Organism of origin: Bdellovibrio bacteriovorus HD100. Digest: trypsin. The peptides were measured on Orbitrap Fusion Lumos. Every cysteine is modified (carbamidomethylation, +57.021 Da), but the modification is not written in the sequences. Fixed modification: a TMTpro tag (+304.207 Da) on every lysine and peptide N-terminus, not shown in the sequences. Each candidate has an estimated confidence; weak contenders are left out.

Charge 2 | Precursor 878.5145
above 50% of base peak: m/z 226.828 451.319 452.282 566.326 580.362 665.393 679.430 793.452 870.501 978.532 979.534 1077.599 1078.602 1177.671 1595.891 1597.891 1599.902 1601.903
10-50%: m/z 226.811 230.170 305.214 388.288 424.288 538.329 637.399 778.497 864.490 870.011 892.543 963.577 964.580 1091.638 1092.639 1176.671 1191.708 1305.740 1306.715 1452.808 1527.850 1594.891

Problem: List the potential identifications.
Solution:
#1 FNVQANVVEK, 99%

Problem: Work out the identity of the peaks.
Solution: 451.319 [y1]; 580.362 [y2]; 679.430 [y3]; 778.497 [y4]; 892.543 [y5]; 963.577 [y6]; 1091.638 [y7]; 452.282 [b1]; 566.326 [b2]; 665.393 [b3]; 793.452 [b4]; 864.490 [b5]; 978.532 [b6]; 1077.599 [b7]; 1176.671 [b8]; 424.288 [a1]; 538.329 [a2]; 637.399 [a3]; 305.214 [whole tag]; 964.580 [y6 iso1]; 1092.639 [y7 iso1]

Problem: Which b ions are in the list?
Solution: b1, b2, b3, b4, b5, b6, b7 and b8.

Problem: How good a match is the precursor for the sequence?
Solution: With a calculated m/z of 878.5161, the error comes to -1.8 ppm.